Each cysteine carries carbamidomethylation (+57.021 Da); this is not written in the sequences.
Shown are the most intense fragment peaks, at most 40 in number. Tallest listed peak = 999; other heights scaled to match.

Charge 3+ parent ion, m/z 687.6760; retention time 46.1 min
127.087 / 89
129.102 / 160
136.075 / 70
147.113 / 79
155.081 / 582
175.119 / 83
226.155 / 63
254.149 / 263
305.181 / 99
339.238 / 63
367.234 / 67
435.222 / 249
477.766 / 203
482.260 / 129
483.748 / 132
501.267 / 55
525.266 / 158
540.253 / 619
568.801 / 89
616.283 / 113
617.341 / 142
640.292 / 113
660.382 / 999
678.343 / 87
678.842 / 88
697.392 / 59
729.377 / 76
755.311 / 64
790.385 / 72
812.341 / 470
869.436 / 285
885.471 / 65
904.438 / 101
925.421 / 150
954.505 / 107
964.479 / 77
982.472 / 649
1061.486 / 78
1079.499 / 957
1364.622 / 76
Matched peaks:
- 1079.499: y11
- 540.253: y11++
- 155.081: b2
- 812.341: y8
- 869.436: b9
- 254.149: b3
- 435.222: b9++
- 129.102: y1-H2O
- 525.266: y5
- 925.421: y9
- 482.260: b5
- 640.292: y6
- 904.438: y18++
- 305.181: y3
- 127.087: a2
- 568.801: b12++
- 147.113: y1
- 1061.486: y11-H2O
- 1364.622: y14
- 790.385: y16++
- 136.075: immonium Y
- 367.234: b4
- 339.238: a4
- 226.155: a3
- 697.392: b7
Likeliest peptide: PGVIDSKGDIPGLGDDGYGTK
Estimated confidence: 99%
Modified residues: none
Calculated mass: 2060.0062 Da
Precursor mass error: -0.0 ppm
Backbone bonds with an ion: 13 of 20
Residues whose order the peaks leave open: P1-G2, S6-K7, G8-D9, P11-G12, G14-D15, G17-Y18, G19-T20

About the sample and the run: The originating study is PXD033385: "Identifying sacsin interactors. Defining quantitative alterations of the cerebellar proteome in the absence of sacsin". The study covers Homo sapiens and Mus musculus. Sample conditions: strain: C57BL/6; material: cerebellum; genotype: Sacs knockout; extract: whole tissue lysate (8 M urea); method: Orbitrap Exploris 480. The peptides result from digestion with trypsin. Spectra were acquired by HCD fragmentation.